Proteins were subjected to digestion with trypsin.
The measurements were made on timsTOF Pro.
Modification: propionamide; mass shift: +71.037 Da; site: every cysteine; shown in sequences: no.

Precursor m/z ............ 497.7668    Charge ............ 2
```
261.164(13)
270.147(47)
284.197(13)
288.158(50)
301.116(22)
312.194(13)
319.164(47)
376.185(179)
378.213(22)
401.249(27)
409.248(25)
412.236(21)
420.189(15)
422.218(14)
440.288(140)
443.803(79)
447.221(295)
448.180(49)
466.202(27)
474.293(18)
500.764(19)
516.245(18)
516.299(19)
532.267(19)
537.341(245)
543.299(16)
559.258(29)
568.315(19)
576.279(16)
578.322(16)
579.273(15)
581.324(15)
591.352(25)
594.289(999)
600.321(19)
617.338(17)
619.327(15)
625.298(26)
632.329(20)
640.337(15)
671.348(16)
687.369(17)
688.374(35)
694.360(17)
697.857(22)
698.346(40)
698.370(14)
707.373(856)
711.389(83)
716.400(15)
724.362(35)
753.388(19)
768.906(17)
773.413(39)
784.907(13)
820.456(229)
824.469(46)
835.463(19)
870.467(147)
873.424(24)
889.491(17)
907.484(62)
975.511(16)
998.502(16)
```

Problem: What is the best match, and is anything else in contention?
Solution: SSIIFAGGDK, very strong

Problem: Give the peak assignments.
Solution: 270.15 is b3-H2O | 288.16 is b3 | 301.12 is int. AGGD | 319.16 is y3 | 376.19 is y4 | 447.22 is y5 | 576.28 is y6-H2O | 594.29 is y6 | 707.37 is y7 | 820.46 is y8 | 889.49 is y9-H2O | 907.48 is y9

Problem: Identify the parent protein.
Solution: Neuronal growth regulator 1 (NEGR1, Q7Z3B1), residues 75 to 84.